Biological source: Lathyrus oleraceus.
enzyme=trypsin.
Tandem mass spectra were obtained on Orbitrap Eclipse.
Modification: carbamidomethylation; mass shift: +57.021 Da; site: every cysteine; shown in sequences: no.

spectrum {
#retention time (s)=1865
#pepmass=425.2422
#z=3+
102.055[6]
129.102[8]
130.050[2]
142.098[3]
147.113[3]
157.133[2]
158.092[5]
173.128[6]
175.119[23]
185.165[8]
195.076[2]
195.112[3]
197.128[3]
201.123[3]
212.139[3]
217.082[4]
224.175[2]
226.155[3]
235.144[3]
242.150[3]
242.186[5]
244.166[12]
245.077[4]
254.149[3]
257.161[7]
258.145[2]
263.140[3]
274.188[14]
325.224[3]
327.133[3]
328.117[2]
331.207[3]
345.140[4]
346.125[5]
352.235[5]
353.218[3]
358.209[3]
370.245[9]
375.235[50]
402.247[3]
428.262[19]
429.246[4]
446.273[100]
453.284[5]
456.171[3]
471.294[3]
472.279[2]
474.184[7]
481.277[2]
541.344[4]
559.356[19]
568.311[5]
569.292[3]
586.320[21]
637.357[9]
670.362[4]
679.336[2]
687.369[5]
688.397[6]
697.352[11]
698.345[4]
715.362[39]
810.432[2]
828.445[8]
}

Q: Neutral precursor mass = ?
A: M = (m/z − 1.00728) × 3 = 1272.705 Da.

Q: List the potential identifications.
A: KLQTDELATVR - high

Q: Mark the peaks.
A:
immonium E 102.055
y1-NH3 158.092
internal-TV-CO 173.128
y1 175.119
internal-TV 201.123
internal-TD 217.082
b2-H2O 224.175
internal-LQ 242.150
b2 242.186
internal-DE 245.077
y2-NH3 257.161
y2 274.188
internal-TDE-H2O 328.117
internal-QTD 345.140
internal-TDE 346.125
b3-H2O 352.235
b3-NH3 353.218
y3-NH3 358.209
b3 370.245
y3 375.235
y4-H2O 428.262
y4-NH3 429.246
y4 446.273
b4-H2O 453.284
b4 471.294
internal-QTDE 474.184
y5-H2O 541.344
y5 559.356
b5-H2O 568.311
b5-NH3 569.292
b5 586.320
precursor 2+ 637.357
a6 687.369
y6 688.397
b6-H2O 697.352
b6 715.362
b7-H2O 810.432
b7 828.445

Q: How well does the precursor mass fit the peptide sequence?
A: Calc. m/z 425.2419, error +0.8 ppm.

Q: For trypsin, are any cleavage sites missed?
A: The number of missed sites is 1: after K1.